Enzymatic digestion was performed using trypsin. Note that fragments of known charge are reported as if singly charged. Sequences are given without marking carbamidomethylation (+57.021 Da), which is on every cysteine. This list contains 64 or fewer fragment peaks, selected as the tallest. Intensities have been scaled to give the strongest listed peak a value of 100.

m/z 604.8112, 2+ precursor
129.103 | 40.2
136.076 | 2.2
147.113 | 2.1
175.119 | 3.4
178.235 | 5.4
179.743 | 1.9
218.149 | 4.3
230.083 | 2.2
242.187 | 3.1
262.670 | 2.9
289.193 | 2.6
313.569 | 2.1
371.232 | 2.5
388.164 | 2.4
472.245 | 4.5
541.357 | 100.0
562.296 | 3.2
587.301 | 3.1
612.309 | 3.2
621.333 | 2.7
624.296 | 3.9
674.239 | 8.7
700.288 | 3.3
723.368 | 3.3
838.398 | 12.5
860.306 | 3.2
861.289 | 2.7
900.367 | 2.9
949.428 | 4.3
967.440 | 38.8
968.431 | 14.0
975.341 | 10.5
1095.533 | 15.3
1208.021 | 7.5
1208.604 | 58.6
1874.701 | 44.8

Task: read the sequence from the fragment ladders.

The precursor appears at m/z 604.8112 with charge 2+; its neutral mass is 1207.608 Da.

Series: y; read from: C-terminus; start: water plus a proton (19.018):
y1 147.113: +128.095 = K
y2 218.149: +71.036 = A
y(n) 624.296: +406.147 = a gap (residues unknown)
y(n) 723.368: +99.072 = V
y(n) 838.398: +115.030 = D
y(n) 967.440: +129.042 = E
y(n) 1095.533: +128.093 = K
From the end of the y ladder to the whole peptide (MH+): 113.08 = L/I

b ions read from the N-terminal end; the starting point is a proton (1.007):
b2 242.187: +241.180 = a gap consistent with K + L/I
b3 371.232: +129.045 = E

These singly charged ions give only part of the sequence: LKEDV<gap 406.147>AK. L is written for L/I.

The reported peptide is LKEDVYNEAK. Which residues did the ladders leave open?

- YNE: calculated 406.149, observed 406.147
Calculated mass 1207.608 Da; observed 1207.608 Da.

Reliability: very strong
Labelled peaks:
  129.103 y1-H2O+
  136.076 immonium Y
  147.113 y1+
  218.149 y2+
  242.187 b2+
  371.232 b3+
  624.296 y5+
  723.368 y6+
  838.398 y7+
  949.428 y8-H2O+
  967.440 y8+
  1095.533 y9+